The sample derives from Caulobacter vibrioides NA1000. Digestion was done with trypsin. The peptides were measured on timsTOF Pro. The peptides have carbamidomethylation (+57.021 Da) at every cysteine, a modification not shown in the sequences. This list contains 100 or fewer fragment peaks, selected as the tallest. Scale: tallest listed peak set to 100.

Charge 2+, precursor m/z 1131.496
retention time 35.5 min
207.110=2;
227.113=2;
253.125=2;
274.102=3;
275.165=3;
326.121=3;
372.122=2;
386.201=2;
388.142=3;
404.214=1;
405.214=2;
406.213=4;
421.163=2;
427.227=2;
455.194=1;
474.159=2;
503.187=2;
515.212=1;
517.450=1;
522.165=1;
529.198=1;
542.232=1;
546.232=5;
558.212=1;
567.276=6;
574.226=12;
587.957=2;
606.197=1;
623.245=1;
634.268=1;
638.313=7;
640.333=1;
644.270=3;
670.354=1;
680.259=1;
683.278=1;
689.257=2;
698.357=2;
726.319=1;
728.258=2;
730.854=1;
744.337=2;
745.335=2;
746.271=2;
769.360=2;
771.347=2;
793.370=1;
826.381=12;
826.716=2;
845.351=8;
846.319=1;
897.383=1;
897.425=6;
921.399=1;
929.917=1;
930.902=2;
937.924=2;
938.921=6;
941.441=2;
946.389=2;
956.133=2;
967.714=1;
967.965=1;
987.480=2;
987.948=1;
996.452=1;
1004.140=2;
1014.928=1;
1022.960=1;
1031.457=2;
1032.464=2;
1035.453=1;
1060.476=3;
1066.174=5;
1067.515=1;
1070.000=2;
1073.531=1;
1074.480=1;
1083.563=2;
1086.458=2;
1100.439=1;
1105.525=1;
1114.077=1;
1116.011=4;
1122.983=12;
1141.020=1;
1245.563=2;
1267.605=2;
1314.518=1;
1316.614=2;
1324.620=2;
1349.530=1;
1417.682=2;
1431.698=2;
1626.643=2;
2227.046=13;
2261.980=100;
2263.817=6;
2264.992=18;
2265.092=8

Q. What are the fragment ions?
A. 274.102 is int. SAD; 386.201 is y3-H2O; 388.142 is b4; 404.214 is y3; 474.159 is int. DWN[Deamidated]G; 546.232 is a5; 567.276 is y4; 574.226 is b5; 638.313 is y5; 689.257 is b6; 728.258 is b7-H2O; 746.271 is b7; 769.360 is y6; 826.381 is y7; 845.351 is b8; 897.425 is y8; 937.924 is y17^2; 946.389 is b9; 1060.476 is y9; 1074.480 is y20^2; 1122.983 is p-NH3^2; 1245.563 is y11; 1316.614 is y12; 2261.980 is p

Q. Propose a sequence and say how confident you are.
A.
  NSADWN[Deamidated]GVTANAYAGMAYEQK, very high, 99%

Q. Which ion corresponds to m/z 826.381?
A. m/z 826.381, ion y7, the last 7 residues (GMAYEQK), charge 1+.

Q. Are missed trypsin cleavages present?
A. No missed sites.